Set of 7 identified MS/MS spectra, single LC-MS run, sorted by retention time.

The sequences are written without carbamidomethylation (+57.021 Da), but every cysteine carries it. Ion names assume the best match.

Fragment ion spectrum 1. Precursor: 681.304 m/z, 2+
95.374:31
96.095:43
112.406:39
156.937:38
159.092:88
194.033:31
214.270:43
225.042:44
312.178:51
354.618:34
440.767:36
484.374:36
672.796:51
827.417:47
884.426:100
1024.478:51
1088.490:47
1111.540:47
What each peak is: 159.09 -> W immonium; 312.18 -> y2; 672.80 -> precursor-NH3 2+; 827.42 -> y8; 884.43 -> y9; 1088.49 -> y11
Candidate peptides:
#1 WSGM[Oxidation]GSSGNAVHR (prob. 90%)
Explained intensity: 45%; Bonds covered: 4 of 12; From protein: CENP-V/GFA domain-containing protein (ASPBRDRAFT_131017, A0A1L9UD32); Measured neutral mass: 1360.593 Da

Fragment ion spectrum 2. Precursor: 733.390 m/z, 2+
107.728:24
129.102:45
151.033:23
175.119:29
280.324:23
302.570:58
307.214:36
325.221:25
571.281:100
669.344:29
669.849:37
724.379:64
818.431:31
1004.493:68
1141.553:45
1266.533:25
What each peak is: 175.12 -> y1; 307.21 -> b3-H2O; 325.22 -> b3; 571.28 -> y11 2+; 669.34 -> y13 2+; 669.85 -> y13 2+ isotope; 724.38 -> precursor-H2O 2+; 818.43 -> y8; 1004.49 -> y10; 1141.55 -> y11
Candidate peptides:
#1 KPVHGEASVEGVTR (prob. 90%)
Explained intensity: 70%; Bonds covered: 5 of 13; From protein: FFD box profile domain-containing protein (ASPBRDRAFT_194609, A0A1L9UPZ4); Measured neutral mass: 1464.765 Da

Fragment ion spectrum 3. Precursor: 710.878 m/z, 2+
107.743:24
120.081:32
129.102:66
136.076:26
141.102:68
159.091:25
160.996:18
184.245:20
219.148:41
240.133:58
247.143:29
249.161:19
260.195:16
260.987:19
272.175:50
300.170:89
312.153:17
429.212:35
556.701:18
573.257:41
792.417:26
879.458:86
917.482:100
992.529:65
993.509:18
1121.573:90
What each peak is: 129.10 -> y1-H2O; 159.09 -> W immonium; 272.18 -> a2; 300.17 -> b2; 429.21 -> b3; 792.42 -> y7; 879.46 -> y8; 992.53 -> y9; 1121.57 -> y10
Candidate peptides:
#1 LWELSTGETTRK (prob. 90%)
Explained intensity: 49%; Bonds covered: 4 of 11; From protein: Uncharacterized protein (ASPBRDRAFT_39823, A0A1L9USF9); Measured neutral mass: 1419.741 Da

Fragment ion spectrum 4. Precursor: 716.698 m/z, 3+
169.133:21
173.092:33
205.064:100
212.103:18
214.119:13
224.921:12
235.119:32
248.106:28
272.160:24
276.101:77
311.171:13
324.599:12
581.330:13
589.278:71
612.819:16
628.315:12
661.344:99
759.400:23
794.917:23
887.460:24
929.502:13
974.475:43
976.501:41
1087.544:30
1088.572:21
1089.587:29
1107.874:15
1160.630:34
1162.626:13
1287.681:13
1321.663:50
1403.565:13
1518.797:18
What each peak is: 173.09 -> y3-H2O 2+; 205.06 -> b2; 212.10 -> b3-CH4SO; 214.12 -> VN internal; 235.12 -> PH internal; 248.11 -> a3; 276.10 -> b3; 311.17 -> b4-CH4SO; 589.28 -> y5; 612.82 -> y11 2+; 661.34 -> y12 2+; 759.40 -> y14 2+; 794.92 -> y15 2+; 887.46 -> y8; 974.48 -> y9; 1087.54 -> y10; 1321.66 -> y12
Candidate peptides:
#1 M[Oxidation]GAVNAAPVPHLSNALPESEK (prob. 99%)
Explained intensity: 69%; Bonds covered: 10 of 20; From protein: Pyruvate decarboxylase (ASPBRDRAFT_116396, A0A1L9UWP5); Measured neutral mass: 2147.072 Da

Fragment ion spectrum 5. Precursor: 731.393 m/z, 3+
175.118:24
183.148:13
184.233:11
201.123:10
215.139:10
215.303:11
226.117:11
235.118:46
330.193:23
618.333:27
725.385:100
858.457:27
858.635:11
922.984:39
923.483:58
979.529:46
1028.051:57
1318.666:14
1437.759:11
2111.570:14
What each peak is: 175.12 -> y1; 235.12 -> b2; 330.19 -> b3-H2O; 618.33 -> y4; 725.39 -> precursor-H2O 3+; 858.46 -> y14 2+; 922.98 -> y15 2+; 923.48 -> y15 2+ isotope; 979.53 -> y16 2+; 1028.05 -> y17 2+; 1318.67 -> y10
Candidate peptides:
#1 HPLEALGRPEFVLDEWKR (prob. 90%)
Explained intensity: 82%; Bonds covered: 7 of 17; From protein: Elongation factor 1-gamma (ASPBRDRAFT_132450, A0A1L9UBW1); Measured neutral mass: 2191.157 Da

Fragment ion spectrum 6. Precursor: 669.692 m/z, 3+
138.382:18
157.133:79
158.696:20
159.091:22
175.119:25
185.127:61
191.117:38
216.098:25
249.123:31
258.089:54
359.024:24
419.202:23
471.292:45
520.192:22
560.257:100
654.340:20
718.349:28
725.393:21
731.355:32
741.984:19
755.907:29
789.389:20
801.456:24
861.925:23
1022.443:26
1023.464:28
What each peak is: 157.13 -> a2; 175.12 -> y1; 185.13 -> b2; 419.20 -> y3; 718.35 -> y6; 725.39 -> y7-CH4SO; 731.36 -> y13 2+; 789.39 -> y7
Candidate peptides:
#1 ALTFLTNVTEKAEAVPM[Oxidation]R (prob. 90%)
Explained intensity: 34%; Bonds covered: 6 of 17; From protein: Large ribosomal subunit protein uL22 (ASPBRDRAFT_63028, A0A1L9URT7); Measured neutral mass: 2006.054 Da

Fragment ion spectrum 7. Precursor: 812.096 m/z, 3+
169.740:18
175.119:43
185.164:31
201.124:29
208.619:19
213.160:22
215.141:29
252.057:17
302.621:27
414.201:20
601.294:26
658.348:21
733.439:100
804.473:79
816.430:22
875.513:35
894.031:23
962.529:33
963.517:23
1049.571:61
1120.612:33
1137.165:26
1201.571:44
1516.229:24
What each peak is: 175.12 -> y1; 185.16 -> a2; 213.16 -> b2; 733.44 -> y7; 804.47 -> y8; 875.51 -> y9; 962.53 -> y10; 1049.57 -> y11; 1120.61 -> y12; 1201.57 -> b12
Candidate peptides:
#1 IVSENNFPTAAGLASSAAGFAALVR (prob. 90%)
Explained intensity: 60%; Bonds covered: 9 of 24; From protein: Diphosphomevalonate decarboxylase (ASPBRDRAFT_126926, A0A1L9UI63); Measured neutral mass: 2433.266 Da

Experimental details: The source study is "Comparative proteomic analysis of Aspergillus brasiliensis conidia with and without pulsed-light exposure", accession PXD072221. The sample was prepared from Aspergillus brasiliensis CBS 101740. Shotgun proteomics compared Aspergillus brasiliensis conidia exposed to a high-fluence pulsed-light treatment (xenon lamp) with untreated conidia, to assess molecular alterations such as oxidative damage. Four biological replicates per condition, label-free. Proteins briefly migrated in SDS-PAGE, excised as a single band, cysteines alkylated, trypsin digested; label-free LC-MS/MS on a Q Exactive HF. Sample conditions: strain: CBS 101740; material: conidia; treatment: pulsed light; dose: 1.24 J/cm2. Digestion protease: trypsin. Acquisition instrument: Q Exactive HF.